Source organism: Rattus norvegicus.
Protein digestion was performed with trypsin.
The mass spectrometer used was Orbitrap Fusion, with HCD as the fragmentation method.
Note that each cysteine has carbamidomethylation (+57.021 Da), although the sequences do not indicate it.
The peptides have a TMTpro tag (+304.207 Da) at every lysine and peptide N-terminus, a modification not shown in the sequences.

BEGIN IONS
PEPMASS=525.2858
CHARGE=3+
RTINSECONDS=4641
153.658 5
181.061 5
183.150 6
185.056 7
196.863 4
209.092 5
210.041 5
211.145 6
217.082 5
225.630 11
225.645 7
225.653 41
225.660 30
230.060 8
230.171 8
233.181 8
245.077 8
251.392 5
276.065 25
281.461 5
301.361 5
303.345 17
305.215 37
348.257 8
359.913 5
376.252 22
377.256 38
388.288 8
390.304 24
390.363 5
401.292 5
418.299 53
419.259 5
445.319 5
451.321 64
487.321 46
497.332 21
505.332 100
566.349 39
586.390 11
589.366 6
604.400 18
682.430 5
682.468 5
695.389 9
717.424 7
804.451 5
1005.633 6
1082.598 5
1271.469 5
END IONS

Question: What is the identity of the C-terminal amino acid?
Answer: K, that is, lysine.

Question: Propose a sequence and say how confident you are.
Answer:
1) ISVCDEDK, probability 0.98

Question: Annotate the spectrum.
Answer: 217.082 -> internal DE-CO; 245.077 -> internal DE; 276.065 -> internal CD; 305.215 -> tag ion; 390.304 -> a1; 418.299 -> b1; 451.321 -> y1; 487.321 -> b2-H2O; 505.332 -> b2; 566.349 -> y2; 586.390 -> b3-H2O; 604.400 -> b3; 695.389 -> y3